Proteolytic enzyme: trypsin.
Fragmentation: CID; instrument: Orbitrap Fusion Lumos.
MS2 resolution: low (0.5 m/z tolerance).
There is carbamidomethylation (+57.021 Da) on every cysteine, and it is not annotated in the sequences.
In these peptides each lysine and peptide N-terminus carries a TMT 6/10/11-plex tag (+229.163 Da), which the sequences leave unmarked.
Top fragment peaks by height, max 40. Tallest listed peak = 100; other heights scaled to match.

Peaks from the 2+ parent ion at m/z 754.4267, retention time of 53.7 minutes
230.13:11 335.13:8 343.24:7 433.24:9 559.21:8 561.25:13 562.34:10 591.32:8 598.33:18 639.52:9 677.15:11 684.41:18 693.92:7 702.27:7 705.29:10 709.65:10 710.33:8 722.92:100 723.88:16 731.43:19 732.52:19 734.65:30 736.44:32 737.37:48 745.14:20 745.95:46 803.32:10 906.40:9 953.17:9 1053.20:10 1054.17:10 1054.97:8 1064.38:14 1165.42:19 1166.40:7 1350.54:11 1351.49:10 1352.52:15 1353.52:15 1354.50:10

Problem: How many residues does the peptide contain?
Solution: Peptide length = 11 residues.

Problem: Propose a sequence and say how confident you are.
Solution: LTGTSNNSAGK
Reliability: 99%

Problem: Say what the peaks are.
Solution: y2 at 433.24; y4 at 591.32; y5 at 705.29; y7 at 906.40; y9 at 1064.38; y10 at 1165.42; b1 at 343.24; b6 at 803.32; prec-H2O^2 at 745.14; y10 M+1 at 1166.40